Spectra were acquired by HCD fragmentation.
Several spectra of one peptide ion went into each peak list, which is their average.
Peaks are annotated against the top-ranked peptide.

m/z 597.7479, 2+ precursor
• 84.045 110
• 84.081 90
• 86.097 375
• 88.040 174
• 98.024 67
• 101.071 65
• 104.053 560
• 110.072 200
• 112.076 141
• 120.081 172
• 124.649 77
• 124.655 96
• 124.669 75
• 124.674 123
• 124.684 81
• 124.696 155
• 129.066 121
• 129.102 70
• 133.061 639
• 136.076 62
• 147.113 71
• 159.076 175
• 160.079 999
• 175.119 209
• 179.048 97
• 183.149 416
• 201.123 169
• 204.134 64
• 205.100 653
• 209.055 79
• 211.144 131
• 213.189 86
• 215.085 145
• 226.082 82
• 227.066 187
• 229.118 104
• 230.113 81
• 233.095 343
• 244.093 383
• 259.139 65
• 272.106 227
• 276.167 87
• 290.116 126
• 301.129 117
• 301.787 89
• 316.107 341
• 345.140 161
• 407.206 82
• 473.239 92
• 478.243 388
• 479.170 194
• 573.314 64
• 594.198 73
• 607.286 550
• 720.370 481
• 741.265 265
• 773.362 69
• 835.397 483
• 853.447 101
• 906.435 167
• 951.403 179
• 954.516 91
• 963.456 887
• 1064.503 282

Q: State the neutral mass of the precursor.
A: Evaluating 2 × (m/z − 1.00728) gives 1193.481 Da.

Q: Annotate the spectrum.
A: 179.048 (y1), 316.107 (y2), 479.170 (y3), 594.198 (y4), 741.265 (y5), 951.403 (y7), 244.093 (b2), 226.082 (b2-18), 227.066 (b2-17), 88.040 (a1), 473.239 (int(PIFD)), 773.362 (int(PIFDYH)), 84.045 (Q-17 immonium), 86.097 (L/I immonium), 101.071 (Q immonium), 110.072 (H immonium), 120.081 (F immonium), 136.076 (Y immonium)

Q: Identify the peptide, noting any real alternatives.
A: DQPIFDYHC(cam)
Reliability: high
Alternatives: none

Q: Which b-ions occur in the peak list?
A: b2.

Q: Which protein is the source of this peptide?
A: Uronate isomerase (uxaC, P0A8G3), residues 26 to 34.

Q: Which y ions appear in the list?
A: y1, y2, y3, y4, y5 and y7.